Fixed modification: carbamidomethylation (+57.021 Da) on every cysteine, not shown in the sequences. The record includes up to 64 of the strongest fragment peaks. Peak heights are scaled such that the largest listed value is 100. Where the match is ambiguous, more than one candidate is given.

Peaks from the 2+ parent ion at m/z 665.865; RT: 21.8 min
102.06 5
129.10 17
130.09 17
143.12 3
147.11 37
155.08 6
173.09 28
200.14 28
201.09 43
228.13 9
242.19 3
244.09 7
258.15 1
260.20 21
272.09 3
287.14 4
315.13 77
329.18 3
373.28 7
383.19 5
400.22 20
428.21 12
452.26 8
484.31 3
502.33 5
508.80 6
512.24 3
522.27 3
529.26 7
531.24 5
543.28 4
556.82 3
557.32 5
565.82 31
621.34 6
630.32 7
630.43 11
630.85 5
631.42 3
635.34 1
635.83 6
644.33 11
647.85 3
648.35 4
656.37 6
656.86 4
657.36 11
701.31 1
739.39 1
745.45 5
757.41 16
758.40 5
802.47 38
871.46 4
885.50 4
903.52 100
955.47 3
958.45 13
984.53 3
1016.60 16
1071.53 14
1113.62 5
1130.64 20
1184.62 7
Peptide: AENITGDKEILK
Match probability: 99%
Calculated mass: 1329.7140 Da; Matched intensity: 85%; Cleavages seen: 10 of 11; From protein: Protein YebF (yebF, Q7N3M3); Location: 82-93; Organism: Photorhabdus laumondii; Order not shown by the fragments: A1-E2
Peak assignments:
y8	903.52
b3	315.13
b2	201.09
y7	802.47
y1	147.11
y10^2	565.82
a2	173.09
int(NI-28)	200.14
y2	260.20
y10	1130.64
a4	400.22
y1-18	129.10
y1-17	130.09
y9	1016.60
b10	1071.53
b9	958.45
b4	428.21
precursor-17^2	657.36
int(NI)	228.13
y8^2	452.26
y3	373.28
b11	1184.62
int(EN)	244.09
b5	529.26
y9^2	508.80
y11-18^2	621.34
y6	745.45
Imm-E	102.06
y4	502.33
y10-17^2	557.32
y10-17	1113.62
y8-18	885.50
precursor-18^2	656.86
a3	287.14
int(NIT)	329.18
y2-18	242.19
y10-18^2	556.82
b5-17	512.24
y4-18	484.31
b7	701.31
int(KE)	258.15

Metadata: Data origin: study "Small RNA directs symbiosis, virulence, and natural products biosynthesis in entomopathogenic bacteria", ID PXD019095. Derived from Photorhabdus laumondii. Enzyme used for proteolysis: trypsin. MS instrument: Q Exactive.